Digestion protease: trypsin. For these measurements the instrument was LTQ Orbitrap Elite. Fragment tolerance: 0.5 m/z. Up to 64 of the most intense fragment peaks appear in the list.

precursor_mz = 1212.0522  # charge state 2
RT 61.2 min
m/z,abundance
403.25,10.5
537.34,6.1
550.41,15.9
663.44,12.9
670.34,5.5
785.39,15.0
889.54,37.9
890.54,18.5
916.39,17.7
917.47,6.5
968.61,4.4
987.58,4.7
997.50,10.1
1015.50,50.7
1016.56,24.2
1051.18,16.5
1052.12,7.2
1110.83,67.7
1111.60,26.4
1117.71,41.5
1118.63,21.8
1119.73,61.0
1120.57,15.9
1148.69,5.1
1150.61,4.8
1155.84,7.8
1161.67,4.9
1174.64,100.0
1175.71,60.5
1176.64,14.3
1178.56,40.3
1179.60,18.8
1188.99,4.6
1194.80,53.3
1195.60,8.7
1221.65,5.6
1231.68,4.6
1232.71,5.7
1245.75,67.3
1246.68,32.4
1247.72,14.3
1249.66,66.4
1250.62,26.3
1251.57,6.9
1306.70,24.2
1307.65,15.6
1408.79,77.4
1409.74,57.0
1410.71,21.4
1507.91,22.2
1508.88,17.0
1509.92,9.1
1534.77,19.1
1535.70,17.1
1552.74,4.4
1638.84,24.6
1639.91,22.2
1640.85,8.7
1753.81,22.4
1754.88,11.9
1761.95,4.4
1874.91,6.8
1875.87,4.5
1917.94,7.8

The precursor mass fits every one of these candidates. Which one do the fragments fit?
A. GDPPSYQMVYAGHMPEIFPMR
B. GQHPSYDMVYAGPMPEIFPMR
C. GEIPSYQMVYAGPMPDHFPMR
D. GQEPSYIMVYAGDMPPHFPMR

Option B. Tally of matched b and y ions: 5 for A, 21 for B, 3 for C and 5 for D.

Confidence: 99%
Interpreted peaks:
403.25 → b4-NH3 or y3
550.41 → y4
663.44 → y5
670.34 → b6
785.39 → b7
889.54 → y7
890.54 → y7+i
916.39 → b8
917.47 → b8+i
987.58 → a9
997.50 → b9-H2O
1015.50 → b9
1016.56 → b9+i
1051.18 → y18^2
1110.83 → y19-H2O^2
1117.71 → y9
1118.63 → y9+i
1119.73 → y19^2
1150.61 → a10
1161.67 → b10-NH3
1174.64 → y10
1175.71 → y10+i
1178.56 → b10
1179.60 → b10+i
1221.65 → a11
1231.68 → b11-H2O
1232.71 → b11-NH3
1245.75 → y11
1246.68 → y11+i
1249.66 → b11
1250.62 → b11+i
1306.70 → b12
1307.65 → b12+i
1408.79 → y12
1409.74 → y12+i
1507.91 → y13
1508.88 → y13+i
1534.77 → b14
1535.70 → b14+i
1638.84 → y14
1639.91 → y14+i
1753.81 → y15
1754.88 → y15+i